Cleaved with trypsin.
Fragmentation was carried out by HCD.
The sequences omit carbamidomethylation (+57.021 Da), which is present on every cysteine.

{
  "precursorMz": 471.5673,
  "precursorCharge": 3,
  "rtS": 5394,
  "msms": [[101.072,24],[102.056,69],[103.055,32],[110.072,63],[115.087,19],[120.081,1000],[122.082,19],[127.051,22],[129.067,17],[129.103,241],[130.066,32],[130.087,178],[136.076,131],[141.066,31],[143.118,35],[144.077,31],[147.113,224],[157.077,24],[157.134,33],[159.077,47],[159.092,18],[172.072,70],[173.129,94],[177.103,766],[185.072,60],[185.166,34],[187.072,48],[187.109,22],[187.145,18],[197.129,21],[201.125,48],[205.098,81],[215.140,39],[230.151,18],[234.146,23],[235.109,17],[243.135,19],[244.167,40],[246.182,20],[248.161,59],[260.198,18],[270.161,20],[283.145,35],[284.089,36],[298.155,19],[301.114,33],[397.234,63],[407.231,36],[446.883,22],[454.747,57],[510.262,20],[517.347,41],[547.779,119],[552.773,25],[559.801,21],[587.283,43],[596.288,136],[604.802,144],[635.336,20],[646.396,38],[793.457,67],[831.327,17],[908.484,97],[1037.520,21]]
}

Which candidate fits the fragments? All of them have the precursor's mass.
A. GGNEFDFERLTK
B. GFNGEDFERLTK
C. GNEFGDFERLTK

Candidate B. b and y ions matched to peaks: 8 for A, 12 for B and 10 for C.

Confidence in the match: 0.99
Fragment ions:
ion	m/z
imm(E)	102.056
imm(F)	120.081
y1-H2O	129.103
y1-NH3	130.087
internal NG-CO	144.077
y1	147.113
internal GE-CO	159.077
internal NG	172.072
a2	177.103
internal GE	187.072
internal LT-CO	187.145
internal LT-H2O	197.129
b2	205.098
internal LT	215.140
y2-H2O	230.151
y2	248.161
internal NGE	301.114
y6²⁺	397.234
y7²⁺	454.747
y8-H2O²⁺	510.262
y4	517.347
y9²⁺	547.779
y10-NH3²⁺	596.288
y10²⁺	604.802
y5	646.396
y6	793.457
y7	908.484
y8	1037.520